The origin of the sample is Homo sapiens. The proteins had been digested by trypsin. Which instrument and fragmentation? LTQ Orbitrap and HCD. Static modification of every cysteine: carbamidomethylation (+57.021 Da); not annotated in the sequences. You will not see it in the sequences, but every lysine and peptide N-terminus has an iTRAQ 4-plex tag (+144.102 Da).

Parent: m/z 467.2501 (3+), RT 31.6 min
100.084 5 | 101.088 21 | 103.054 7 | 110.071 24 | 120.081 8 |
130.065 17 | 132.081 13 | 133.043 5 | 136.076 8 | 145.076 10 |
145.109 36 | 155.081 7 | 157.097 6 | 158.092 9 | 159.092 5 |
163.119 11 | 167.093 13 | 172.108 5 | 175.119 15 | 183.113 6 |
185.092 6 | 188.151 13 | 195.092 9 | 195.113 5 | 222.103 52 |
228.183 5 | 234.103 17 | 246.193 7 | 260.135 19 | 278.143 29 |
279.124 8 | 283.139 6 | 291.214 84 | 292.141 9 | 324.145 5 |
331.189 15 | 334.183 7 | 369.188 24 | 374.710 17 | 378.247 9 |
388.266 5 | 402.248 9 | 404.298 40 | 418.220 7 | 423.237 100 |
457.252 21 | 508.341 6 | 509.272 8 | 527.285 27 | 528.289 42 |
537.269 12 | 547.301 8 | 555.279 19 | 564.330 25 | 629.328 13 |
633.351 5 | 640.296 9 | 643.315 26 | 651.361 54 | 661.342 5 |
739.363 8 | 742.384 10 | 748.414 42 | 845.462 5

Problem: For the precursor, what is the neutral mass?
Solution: A neutral mass of 1398.728 Da follows from (m/z − 1.00728) × 3.

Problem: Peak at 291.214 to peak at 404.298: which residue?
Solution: Subtraction gives 113.084, which matches the residue mass of leucine or isoleucine (L/I) (113.084).

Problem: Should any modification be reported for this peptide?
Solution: No modifications to list.

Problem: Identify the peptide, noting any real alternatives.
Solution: WSHPPSCIK
Assignment confidence: high, 99%
Lower-ranked matches: none in contention

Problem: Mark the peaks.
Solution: 423.237: y6^2 | 291.214: y1 | 651.361: y4 | 748.414: y5 | 404.298: y2 | 145.109: intact tag | 278.143: b3^2 | 527.285: a3 | 564.330: y3 | 110.071: imm(H) | 555.279: b3 | 374.710: y5^2 | 331.189: b1 | 537.269: b3-H2O | 547.301: y3-NH3 | 418.220: b2 | 185.092: PS internal | 157.097: PS-CO internal | 159.092: imm(W) | 845.462: y6 | 195.113: PP internal | 633.351: y4-H2O | 133.043: imm(C(cam))

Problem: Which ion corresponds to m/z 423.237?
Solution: The signal at m/z 423.237 is annotated y6^2: the last 6 residues (PPSCIK), charge 2+.

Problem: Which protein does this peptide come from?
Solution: Complement factor H (CFH, P08603), residues 978 to 986.